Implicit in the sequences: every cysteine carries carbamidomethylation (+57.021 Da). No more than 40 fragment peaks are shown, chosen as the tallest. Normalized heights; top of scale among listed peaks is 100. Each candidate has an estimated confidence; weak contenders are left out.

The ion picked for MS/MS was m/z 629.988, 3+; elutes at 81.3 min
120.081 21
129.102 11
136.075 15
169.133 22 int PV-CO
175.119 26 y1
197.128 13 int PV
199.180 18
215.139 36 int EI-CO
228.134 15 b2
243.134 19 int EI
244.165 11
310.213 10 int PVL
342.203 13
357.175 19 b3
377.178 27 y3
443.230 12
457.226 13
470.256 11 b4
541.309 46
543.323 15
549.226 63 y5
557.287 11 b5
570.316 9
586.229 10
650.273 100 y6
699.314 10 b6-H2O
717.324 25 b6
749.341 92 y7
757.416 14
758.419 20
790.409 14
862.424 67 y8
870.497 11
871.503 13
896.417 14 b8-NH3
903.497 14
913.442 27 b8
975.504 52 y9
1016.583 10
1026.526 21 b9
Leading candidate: LNEISCPVLIVTGDSDR (very high, 99%)
Elemental formula: C79H134N22O29S; Calculated mass: 1886.9408 Da; Bond coverage: 12 of 16; Source protein: AB hydrolase-1 domain-containing protein (KIW84_052192, A0A9D4WPN5); Protein positions: 385-401; Organism: Pisum sativum; Observed mass: 1886.942 Da

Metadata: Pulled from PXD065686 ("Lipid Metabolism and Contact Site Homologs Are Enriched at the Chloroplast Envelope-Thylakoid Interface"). The origin of the sample is Lathyrus oleraceus. The sample: material: chloroplast membrane fraction; extract: sucrose gradient membrane fraction, in-gel tryptic digest. The peptides result from digestion with trypsin. Acquisition was done on Orbitrap Eclipse.